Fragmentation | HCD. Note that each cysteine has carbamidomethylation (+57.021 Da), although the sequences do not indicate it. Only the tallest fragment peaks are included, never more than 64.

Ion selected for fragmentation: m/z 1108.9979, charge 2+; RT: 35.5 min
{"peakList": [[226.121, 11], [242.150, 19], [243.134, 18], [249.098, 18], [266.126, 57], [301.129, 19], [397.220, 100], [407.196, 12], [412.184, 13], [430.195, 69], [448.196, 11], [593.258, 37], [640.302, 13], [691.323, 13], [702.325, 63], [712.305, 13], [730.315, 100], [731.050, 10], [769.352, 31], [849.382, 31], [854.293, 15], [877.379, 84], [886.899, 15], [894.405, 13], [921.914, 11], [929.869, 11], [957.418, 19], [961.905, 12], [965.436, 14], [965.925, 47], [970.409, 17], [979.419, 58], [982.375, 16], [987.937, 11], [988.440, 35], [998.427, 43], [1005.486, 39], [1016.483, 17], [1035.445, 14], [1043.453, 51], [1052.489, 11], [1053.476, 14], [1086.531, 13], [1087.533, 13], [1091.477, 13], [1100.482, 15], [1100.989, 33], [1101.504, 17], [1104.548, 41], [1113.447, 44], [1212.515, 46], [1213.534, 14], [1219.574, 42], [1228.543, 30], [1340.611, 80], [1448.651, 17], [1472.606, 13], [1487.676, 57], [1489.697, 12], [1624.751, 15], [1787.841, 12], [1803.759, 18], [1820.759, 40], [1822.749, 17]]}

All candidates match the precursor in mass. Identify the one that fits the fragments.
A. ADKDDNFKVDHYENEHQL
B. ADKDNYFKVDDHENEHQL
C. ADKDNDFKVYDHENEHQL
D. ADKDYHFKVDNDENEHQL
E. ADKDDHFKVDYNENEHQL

D, peptide ADKDYHFKVDNDENEHQL.

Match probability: 0.99
Peaks accounted for: b6 = 730.315, y3 = 397.220, b7 = 877.379, y11 = 1340.611, b4 = 430.195, a6 = 702.325, b16^2+ = 979.419, y12 = 1487.676, int HQ = 266.126, b17^2+ = 1043.453, y10 = 1212.515, y9 = 1113.447, y8 = 998.427, b10 = 1219.574, b9 = 1104.548, b15 = 1820.759, b8 = 1005.486, b5 = 593.258, b8-NH3 = 988.440, precursor-NH3^2+ 13C = 1100.989, y6 = 769.352, y2-H2O = 242.150, int YH = 301.129, y2-NH3 = 243.134, b15-NH3 = 1803.759, b12 = 1448.651, b16-H2O^2+ = 970.409, y13 = 1624.751, precursor-NH3^2+ = 1100.482, y14^2+ = 894.405, y5 = 640.302, b9-NH3 = 1087.533, b6-H2O = 712.305, b9-H2O = 1086.531, b4-H2O = 412.184, int KDY = 407.196, int YHF = 448.196